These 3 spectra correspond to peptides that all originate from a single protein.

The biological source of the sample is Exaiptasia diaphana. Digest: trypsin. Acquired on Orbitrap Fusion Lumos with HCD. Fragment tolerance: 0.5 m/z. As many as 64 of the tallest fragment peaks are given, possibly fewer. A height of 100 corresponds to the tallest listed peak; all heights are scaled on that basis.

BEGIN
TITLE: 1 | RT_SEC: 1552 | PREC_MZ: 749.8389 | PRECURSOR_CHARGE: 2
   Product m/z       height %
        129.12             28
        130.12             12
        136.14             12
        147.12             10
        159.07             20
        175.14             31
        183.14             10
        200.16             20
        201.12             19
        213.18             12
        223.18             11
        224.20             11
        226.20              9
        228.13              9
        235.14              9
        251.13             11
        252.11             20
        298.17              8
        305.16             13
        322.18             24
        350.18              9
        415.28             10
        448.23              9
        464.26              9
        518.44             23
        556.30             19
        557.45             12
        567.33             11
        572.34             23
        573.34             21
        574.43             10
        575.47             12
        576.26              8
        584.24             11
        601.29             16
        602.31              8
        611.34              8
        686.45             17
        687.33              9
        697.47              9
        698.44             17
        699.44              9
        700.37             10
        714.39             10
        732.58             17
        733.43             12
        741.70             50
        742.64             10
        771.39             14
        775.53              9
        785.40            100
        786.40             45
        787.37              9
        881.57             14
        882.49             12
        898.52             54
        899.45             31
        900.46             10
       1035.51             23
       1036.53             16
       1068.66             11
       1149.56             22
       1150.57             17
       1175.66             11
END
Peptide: WYNHISSYGSER - 0.99
Assigned peaks: 136.14 [Y immonium], 175.14 [y1], 322.18 [a2], 350.18 [b2], 448.23 [y4], 464.26 [b3], 518.44 [y9++], 575.47 [y10++], 584.24 [b4-NH3], 601.29 [b4], 611.34 [y5], 686.45 [a5], 698.44 [y6], 699.44 [y6 iso1], 714.39 [b5], 741.70 [p-NH3++], 785.40 [y7], 786.40 [y7 iso1], 898.52 [y8], 899.45 [y8 iso1], 1035.51 [y9], 1036.53 [y9 iso1], 1149.56 [y10], 1150.57 [y10 iso1]

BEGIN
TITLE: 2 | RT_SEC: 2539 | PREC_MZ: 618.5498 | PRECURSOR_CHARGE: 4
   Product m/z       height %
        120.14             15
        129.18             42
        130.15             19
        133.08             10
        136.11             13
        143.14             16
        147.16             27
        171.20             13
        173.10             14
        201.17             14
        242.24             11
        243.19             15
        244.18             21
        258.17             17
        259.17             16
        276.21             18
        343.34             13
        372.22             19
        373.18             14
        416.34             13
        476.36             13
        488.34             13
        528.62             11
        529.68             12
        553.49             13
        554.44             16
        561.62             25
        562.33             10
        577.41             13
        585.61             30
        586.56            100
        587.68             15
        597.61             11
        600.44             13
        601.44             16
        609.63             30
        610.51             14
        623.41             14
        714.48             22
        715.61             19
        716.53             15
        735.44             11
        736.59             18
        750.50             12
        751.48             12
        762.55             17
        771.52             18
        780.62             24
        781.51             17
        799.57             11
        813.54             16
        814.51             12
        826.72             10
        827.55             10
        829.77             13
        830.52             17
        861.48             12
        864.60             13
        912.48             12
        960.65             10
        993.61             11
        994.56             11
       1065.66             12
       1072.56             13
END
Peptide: KLQIAC[Carbamidomethyl]VVEDDKC[Carbamidomethyl]GSEYLSEK - 0.99
Assigned peaks: 129.18 [y1-H2O], 136.11 [Y immonium], 147.16 [y1], 242.24 [b2], 258.17 [y2-H2O], 276.21 [y2], 476.36 [y4], 554.44 [b5], 586.56 [y15+++], 714.48 [b6], 771.52 [b13-H2O++ or y13-H2O++], 780.62 [b13++ or y13++], 813.54 [b7], 912.48 [y8], 1072.56 [y9]

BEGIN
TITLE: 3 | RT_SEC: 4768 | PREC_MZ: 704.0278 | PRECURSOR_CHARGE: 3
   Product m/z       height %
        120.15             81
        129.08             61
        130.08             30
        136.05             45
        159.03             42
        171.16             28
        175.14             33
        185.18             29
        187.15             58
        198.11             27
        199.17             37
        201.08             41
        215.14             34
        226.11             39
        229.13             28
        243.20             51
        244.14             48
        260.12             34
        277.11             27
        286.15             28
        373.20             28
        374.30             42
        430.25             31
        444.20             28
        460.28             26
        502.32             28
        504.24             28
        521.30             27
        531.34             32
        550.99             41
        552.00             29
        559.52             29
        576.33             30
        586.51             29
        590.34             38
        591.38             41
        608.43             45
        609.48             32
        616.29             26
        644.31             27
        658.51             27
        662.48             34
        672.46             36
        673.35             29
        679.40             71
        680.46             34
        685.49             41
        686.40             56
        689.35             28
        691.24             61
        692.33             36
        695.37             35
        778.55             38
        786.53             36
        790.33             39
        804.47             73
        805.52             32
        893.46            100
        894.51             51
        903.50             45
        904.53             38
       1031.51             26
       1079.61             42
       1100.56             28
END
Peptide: IGEFEDLVQSVDVASFNKL - 0.99
Assigned peaks: 120.15 [F immonium], 171.16 [b2], 260.12 [y2], 374.30 [y3], 504.24 [y4-NH3], 521.30 [y4], 550.99 [b10-H2O++], 576.33 [b5], 608.43 [y5], 679.40 [y6], 680.46 [y6 iso1], 778.55 [y7], 804.47 [b7], 805.52 [b7 iso1], 893.46 [y8], 894.51 [y8 iso1], 903.50 [b8], 1031.51 [b9], 1079.61 [y10], 1100.56 [b10-H2O]

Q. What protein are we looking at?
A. Elongation factor 1-beta (A0A913X6E9).

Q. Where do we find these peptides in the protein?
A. WYNHISSYGSER (55-66), KLQIACVVEDDKCGSEYLSEK (187-207), IGEFEDLVQSVDVASFNKL (208-226).

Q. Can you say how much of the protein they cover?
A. The coverage comes to 52 of 226 residues, or 23%.